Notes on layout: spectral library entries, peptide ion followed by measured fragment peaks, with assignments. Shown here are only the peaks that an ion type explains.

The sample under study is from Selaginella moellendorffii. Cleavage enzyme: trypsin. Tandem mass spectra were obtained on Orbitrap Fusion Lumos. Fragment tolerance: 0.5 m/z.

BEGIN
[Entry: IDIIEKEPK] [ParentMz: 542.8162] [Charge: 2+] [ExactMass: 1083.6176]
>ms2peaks
- 244.32	258 (y2)
- 428.98	999 (y7++)
- 486.75	386 (y8++)
- 501.53	251 (y4)
- 533.64	977 (p-H2O++)
- 584.53	128 (b5)
- 630.51	285 (y5)
- 712.60	146 (b6)
- 743.67	423 (y6)
- 744.59	172 (y6 13C)
- 841.65	605 (b7)
- 842.66	297 (b7 13C)
- 856.71	261 (y7)
- 857.67	169 (y7 13C)
END
Confidence in the match: very high

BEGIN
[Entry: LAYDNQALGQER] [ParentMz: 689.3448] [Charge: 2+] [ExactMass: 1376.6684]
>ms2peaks
- 472.33	103 (y4-NH3)
- 489.38	487 (y4)
- 490.29	138 (y4 13C)
- 577.30	120 (b5)
- 597.39	484 (y10++)
- 602.63	360 (y5)
- 603.52	125 (y5 13C)
- 680.23	999 (p-H2O++)
- 705.40	109 (b6)
- 759.51	254 (b7-NH3)
- 801.60	113 (y7)
- 872.57	237 (b8-NH3)
- 889.72	161 (b8)
- 890.70	114 (b8 13C)
- 1030.70	246 (y9)
- 1031.74	186 (y9 13C)
END
Confidence in the match: very high

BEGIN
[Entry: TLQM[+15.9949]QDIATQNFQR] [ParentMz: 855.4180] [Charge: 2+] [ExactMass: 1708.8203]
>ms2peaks
- 564.47	369 (y4)
- 692.46	307 (y5)
- 693.47	109 (y5 13C)
- 733.37	166 (b6)
- 748.59	830 (y12++)
- 776.48	134 (y6-NH3)
- 793.54	650 (y6)
- 794.52	219 (y6 13C)
- 828.60	416 (b7-H2O)
- 846.40	664 (p-H2O++)
- 864.63	999 (y7)
- 865.80	276 (y7 13C)
- 917.68	200 (b8)
- 918.73	140 (b8 13C)
- 977.71	198 (y8)
- 1128.69	99 (b10-H2O)
- 1146.79	180 (b10)
- 1147.80	97 (b10 13C)
- 1220.80	145 (y10)
- 1407.92	105 (b12)
- 1535.97	97 (b13)
END
Confidence in the match: very high

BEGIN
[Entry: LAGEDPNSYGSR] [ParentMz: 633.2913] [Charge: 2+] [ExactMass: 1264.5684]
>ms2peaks
- 371.32	79 (b4)
- 390.83	76 (y7++)
- 482.42	92 (y4)
- 486.36	328 (b5)
- 487.39	85 (b5 13C)
- 541.45	294 (y10++)
- 569.60	146 (y5)
- 570.46	53 (y5 13C)
- 577.01	336 (y11++)
- 624.63	637 (p-H2O++)
- 780.53	999 (y7)
- 781.55	258 (y7 13C)
- 784.59	78 (b8)
- 895.62	419 (y8)
- 896.56	205 (y8 13C)
- 947.65	139 (b9)
- 1024.60	67 (y9)
- 1081.68	363 (y10)
- 1082.64	144 (y10 13C)
END
Confidence in the match: very high